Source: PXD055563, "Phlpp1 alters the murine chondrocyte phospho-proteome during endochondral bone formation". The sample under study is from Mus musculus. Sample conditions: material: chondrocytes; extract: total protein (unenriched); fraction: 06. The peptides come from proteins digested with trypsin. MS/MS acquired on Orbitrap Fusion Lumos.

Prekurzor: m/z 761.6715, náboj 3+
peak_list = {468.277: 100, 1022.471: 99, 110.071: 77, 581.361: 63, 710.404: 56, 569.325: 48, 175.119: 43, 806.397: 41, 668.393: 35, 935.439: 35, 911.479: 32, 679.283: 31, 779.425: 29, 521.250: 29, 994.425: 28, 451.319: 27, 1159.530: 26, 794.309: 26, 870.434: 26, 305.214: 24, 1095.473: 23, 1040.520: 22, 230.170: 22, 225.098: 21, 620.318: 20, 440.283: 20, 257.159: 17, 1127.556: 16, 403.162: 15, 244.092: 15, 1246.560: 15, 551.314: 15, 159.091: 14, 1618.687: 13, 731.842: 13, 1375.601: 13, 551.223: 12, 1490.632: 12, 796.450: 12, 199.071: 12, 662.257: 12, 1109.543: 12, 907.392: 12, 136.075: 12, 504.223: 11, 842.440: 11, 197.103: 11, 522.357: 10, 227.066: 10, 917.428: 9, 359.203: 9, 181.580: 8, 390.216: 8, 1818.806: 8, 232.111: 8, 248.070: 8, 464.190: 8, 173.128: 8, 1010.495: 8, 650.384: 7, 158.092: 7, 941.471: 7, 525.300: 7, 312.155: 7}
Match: (tmtpro)-YLEC(cam)ASC(cam)TSLDQSC(cam)ER
Confidence: 99%
Modified residues: a TMTpro tag on the N-terminus, carbamidomethylation on C4, carbamidomethylation on C7 and carbamidomethylation on C14
Monoisotopic mass: 2281.9938 Da
Intensity explained: 38%
Cleavages seen: 13 of 15
Source protein: Urokinase plasminogen activator surface receptor (Plaur, P35456)
Stretches of unproven order: S6-C7, C14-E15
What each peak is: b1 (468.277), b2 (581.361), b3 (710.404), y1 (175.119), y5 (679.283), y8 (994.425), y6 (794.309), b4 (870.434), tag ion (305.214), y9 (1095.473), a1 (440.283), int. LEC(cam) (403.162), y4 (551.223), y5-NH3 (662.257), y7 (907.392), imm. Y (136.075), a4 (842.440), y3 (464.190), b6-H2O (1010.495), y1-NH3 (158.092), b5 (941.471)